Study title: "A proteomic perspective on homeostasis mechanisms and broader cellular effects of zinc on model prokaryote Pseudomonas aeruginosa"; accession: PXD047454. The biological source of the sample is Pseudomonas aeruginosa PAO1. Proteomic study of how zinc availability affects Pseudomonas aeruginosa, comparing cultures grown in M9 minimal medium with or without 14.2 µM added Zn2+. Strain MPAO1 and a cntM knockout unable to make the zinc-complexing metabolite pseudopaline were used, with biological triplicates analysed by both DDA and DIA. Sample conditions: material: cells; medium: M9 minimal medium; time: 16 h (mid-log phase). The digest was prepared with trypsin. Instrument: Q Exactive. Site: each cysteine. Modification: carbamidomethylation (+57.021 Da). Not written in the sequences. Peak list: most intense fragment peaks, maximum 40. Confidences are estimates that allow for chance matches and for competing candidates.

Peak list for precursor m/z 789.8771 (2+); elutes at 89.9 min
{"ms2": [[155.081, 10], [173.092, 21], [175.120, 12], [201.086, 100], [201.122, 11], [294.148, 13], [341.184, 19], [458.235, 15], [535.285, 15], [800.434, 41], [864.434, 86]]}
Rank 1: AELSENAPTMLQM[+15.9949]K, strong, 85%
Modifications: oxidation on M13; Calculated mass: 1577.7429 Da; Share of listed intensity explained: 84%; Cleavages seen: 4 of 13; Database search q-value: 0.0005; Protein's organism: Pseudomonas aeruginosa; Precursor neutral mass: 1577.740 Da
Labelled peaks:
y2	294.148
y4	535.285
y7	864.434
b2	201.086
y7-CH4SO	800.434
a2	173.092
int LS	201.122